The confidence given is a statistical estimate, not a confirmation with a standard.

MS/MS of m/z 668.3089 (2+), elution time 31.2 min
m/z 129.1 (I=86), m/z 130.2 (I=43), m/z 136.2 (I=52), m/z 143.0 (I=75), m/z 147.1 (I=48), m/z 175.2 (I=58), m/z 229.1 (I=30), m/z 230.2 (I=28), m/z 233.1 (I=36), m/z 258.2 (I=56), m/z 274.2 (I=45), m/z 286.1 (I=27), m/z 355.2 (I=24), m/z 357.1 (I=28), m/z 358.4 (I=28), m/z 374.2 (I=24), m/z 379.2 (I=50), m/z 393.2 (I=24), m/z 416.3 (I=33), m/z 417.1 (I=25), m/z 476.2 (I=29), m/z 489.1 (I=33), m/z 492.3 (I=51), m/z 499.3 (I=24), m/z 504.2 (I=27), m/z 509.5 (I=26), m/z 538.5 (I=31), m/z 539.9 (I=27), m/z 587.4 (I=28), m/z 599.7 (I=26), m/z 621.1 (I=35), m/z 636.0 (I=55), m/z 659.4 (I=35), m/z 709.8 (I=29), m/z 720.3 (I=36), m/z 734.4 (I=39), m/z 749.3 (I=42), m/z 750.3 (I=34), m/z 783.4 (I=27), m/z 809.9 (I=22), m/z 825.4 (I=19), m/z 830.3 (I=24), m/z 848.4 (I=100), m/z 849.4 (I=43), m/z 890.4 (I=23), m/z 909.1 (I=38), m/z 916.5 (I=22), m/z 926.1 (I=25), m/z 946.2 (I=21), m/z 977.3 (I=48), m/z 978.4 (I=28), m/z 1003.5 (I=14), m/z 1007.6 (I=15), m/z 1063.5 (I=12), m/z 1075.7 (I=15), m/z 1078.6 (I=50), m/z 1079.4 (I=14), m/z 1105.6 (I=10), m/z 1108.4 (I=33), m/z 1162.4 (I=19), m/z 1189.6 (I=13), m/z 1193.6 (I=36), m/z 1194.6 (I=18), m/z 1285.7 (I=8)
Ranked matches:
* AADTEVQEICEK (prob. 99%)
Formula: C54H90N14O23S
Calculated mass: 1334.6024 Da
Precursor error: +0.6 ppm
Share of listed intensity explained: 41%
Cleavages seen: 8 of 11
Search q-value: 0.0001
Observed mass: 1334.603 Da
Order taken from the database: Q7-E8, C10-E11
Interpreted peaks: y1-H2O 129.1, b2 143.0, y1 147.1, b3 258.2, y3 379.2, y8²⁺ 489.1, y4 492.3, y9²⁺ 539.9, b6 587.4, precursor-H2O²⁺ 659.4, y6 749.3, y7 848.4, y7 iso1 849.4, y8 977.3, y8 iso1 978.4, y9 1078.6, y9 iso1 1079.4, b11 1189.6, y10 1193.6, y10 iso1 1194.6

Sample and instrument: The sample derives from Xenopus laevis. Experimental condition: material: egg extract; extract: biotinylated H3.3 N-terminal tail peptide pull-down, streptavidin beads. The proteins were cleaved with trypsin. Note that the data were acquired on Orbitrap Fusion with HCD fragmentation. Fragment m/z values are accurate only to about 0.5.